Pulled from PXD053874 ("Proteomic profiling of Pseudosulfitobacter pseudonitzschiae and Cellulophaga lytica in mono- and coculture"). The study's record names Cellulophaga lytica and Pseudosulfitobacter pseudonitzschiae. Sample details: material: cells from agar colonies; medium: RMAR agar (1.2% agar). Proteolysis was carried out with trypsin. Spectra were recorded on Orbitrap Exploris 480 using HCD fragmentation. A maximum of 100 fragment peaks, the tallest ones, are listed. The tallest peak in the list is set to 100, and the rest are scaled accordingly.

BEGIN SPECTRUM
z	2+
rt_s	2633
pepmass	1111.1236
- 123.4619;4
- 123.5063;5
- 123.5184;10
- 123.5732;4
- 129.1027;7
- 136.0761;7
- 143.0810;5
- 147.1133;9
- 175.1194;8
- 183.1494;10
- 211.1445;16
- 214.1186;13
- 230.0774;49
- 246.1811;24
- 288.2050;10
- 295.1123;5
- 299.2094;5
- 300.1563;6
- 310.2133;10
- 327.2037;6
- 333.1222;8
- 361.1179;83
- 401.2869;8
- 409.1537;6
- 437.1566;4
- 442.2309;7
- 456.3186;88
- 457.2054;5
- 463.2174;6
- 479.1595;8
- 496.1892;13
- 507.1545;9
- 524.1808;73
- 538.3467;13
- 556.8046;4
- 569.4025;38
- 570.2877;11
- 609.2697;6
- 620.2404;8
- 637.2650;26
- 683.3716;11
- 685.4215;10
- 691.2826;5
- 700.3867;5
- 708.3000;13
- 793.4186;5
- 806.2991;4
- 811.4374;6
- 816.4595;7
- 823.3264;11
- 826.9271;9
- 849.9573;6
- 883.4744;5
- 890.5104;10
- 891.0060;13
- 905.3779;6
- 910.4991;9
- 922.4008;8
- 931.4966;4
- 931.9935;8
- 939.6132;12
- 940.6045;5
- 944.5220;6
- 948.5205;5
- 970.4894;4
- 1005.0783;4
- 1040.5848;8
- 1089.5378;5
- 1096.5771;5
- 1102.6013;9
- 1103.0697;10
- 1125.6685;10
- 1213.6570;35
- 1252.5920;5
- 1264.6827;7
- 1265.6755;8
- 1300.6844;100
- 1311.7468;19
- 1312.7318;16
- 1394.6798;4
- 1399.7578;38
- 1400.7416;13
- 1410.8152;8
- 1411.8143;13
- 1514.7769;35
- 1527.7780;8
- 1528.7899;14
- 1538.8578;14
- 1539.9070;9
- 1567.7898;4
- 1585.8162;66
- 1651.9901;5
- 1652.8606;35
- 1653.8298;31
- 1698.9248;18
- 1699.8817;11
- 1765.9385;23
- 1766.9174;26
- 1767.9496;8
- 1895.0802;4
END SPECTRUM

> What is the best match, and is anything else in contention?
AAAIDQLQVWADRVDIPIVK (99%)

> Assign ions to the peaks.
147.1133 y1+; 246.1811 y2+; 456.3186 y4+; 569.4025 y5+; 939.6132 y8+; 1125.6685 y10+; 1311.7468 y11+; 1410.8152 y12+; 1538.8578 y13+; 890.5104 y15++; 143.0810 b2+; 214.1186 b3+; 327.2037 b4+; 442.2309 b5+; 570.2877 b6+; 683.3716 b7+; 811.4374 b8+; 910.4991 b9+; 1096.5771 b10+; 1652.8606 b15+; 826.9271 b15++; 1765.9385 b16+; 883.4744 b16++; 931.9935 b17++; 129.1027 y1-H2O+; 793.4186 b8-H2O+; 299.2094 a4+; 1102.6013 prec-NH3++; 300.1563 internal AID; 310.2133 internal PIV; 891.0060 y15++ 13C; 1411.8143 y12+ 13C
Looks chimeric with: DNMYIADVSTPAQMFHILR, charge 2, m/z 1111.54; its peaks: 175.1194 y1+; 230.0774 b2+; 288.2050 y2+; 361.1179 b3+; 401.2869 y3+; 524.1808 b4+; 538.3467 y4+; 637.2650 b5+; 708.3000 b6+; 816.4595 y6+; 823.3264 b7+; 922.4008 b8+; 944.5220 y7+; 1213.6570 y10+; 1300.6844 y11+; 1399.7578 y12+; 1514.7769 y13+; 1585.8162 y14+